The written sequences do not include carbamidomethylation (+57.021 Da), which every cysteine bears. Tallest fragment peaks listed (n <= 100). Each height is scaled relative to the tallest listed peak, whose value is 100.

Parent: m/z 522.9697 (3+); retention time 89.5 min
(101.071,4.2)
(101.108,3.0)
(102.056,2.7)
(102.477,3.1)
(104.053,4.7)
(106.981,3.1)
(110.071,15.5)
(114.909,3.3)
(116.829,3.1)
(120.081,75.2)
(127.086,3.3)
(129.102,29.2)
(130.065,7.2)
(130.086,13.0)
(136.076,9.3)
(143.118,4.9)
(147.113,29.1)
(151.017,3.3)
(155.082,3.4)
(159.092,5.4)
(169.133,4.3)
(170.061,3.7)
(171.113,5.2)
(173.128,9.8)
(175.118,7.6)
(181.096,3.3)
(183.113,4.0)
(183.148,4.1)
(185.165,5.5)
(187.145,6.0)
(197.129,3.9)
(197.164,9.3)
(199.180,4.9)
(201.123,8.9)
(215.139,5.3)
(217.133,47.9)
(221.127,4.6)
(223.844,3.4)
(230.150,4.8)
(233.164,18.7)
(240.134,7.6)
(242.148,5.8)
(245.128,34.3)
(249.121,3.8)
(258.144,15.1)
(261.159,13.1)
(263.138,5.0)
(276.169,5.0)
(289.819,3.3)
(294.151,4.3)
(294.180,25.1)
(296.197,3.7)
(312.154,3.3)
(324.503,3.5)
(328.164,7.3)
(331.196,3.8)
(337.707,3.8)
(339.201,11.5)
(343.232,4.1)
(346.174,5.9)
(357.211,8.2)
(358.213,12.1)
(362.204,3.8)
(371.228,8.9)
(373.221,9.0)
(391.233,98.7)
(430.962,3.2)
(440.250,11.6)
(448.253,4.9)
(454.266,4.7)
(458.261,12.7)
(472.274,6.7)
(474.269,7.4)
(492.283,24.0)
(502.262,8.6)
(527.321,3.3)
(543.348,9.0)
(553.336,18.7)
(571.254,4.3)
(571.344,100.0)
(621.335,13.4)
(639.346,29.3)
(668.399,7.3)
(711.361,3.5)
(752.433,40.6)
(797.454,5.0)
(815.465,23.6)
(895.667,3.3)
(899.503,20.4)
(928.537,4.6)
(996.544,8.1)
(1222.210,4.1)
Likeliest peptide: KEVTLPFLFTPFK, confident, 99%
Modified residues: none | Monoisotopic mass: 1565.8858 Da | Mass error: +1.0 ppm | Matched intensity: 79% | Backbone bonds with an ion: 11 of 12 | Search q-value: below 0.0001 | Protein match: GPI ethanolamine phosphate transferase 1 (PIGN, O95427) | Location: 379-391 | Species: Homo sapiens
Ions assigned:
  571.344 b5
  391.233 y3
  120.081 Imm-F
  217.133 int(PF-28)
  752.433 y6
  245.128 int(PF)
  639.346 y5
  129.102 y1-18
  147.113 y1
  294.180 y2
  492.283 y4
  815.465 b7
  899.503 y7
  553.336 b5-18
  233.164 int(FL-28)
  258.144 b2
  621.335 y5-18
  261.159 int(FL)
  130.086 y1-17
  458.261 b4
  358.213 int(LPF)
  440.250 b4-18
  339.201 b3-18
  173.128 int(VT-28)
  373.221 y3-18
  543.348 a5
  201.123 int(VT)
  357.211 b3
  996.544 y8
  240.134 b2-18
  474.269 y4-18
  328.164 int(FTP-18)
  668.399 b6
  187.145 int(TL-28)
  346.174 int(FTP)
  215.139 int(TL)
  797.454 b7-18
  276.169 y2-18
  230.150 a2
  928.537 b8
  221.127 int(FT-28)
  183.113 int(VT-18)
  197.129 int(TL-18)
  249.121 int(FT)
  101.108 a1
  102.056 Imm-E

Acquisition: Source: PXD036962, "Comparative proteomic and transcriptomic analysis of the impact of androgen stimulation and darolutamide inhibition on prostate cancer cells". The material is from Homo sapiens. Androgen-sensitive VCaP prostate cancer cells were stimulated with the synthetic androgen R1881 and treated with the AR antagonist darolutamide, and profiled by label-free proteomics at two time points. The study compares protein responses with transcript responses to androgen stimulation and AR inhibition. Experimental condition: strain: VCaP; material: prostate cancer cell line. Digest: trypsin. Mass spectrometer: Q Exactive Plus. Fragmentation method: HCD.